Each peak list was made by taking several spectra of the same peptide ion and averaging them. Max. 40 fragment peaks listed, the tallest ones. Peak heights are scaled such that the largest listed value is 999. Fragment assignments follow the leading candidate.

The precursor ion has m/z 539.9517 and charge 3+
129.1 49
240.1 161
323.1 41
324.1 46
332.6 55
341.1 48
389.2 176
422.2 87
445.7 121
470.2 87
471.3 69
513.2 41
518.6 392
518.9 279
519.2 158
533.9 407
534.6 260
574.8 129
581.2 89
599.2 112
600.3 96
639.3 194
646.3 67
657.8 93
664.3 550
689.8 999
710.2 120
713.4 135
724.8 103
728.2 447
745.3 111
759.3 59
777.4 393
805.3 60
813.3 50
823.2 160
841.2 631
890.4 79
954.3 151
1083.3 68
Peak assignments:
  422.2 y(3) +M[Oxidation]KK
  664.3 y(5) +EI
  332.6 y(5)++
  777.4 y(6) +L
  389.2 y(6)++
  890.4 y(7) +L
  445.7 y(7)++
  574.8 y(9)++ +EE
  639.3 y(10)++ +E
  689.8 y(11)++ +T
  240.1 b(2) +Q[Gln->pyro-Glu]K
  341.1 b(3) +T
  470.2 b(4) +E
  599.2 b(5) +E
  728.2 b(6) +E
  841.2 b(7) +L
  954.3 b(8) +L
  1083.3 b(9) +E
  129.1 y(1)-H2O
  646.3 y(5)-H2O
  759.3 y(6)-H2O
  323.1 b(3)-H2O
  324.1 b(3)-NH3
  581.2 b(5)-H2O
  710.2 b(6)-H2O
  745.3 y(12)-NH3++ or y(12)-H2O++
  533.9 precursor-H2O+++
Best hit: Q[Gln->pyro-Glu]KTEEELLEIM[Oxidation]KK (0.99)
Mods: cyclisation to pyroglutamate on Q1 and oxidation on M11 | Matched intensity: 74% | Species: Rattus norvegicus | Stretches of unproven order: Q1-K2, M11-K13

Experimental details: The sample was sourced from Rattus norvegicus. Fragmentation was done with CID. Low-resolution MS/MS; allow 0.5 m/z on fragment masses.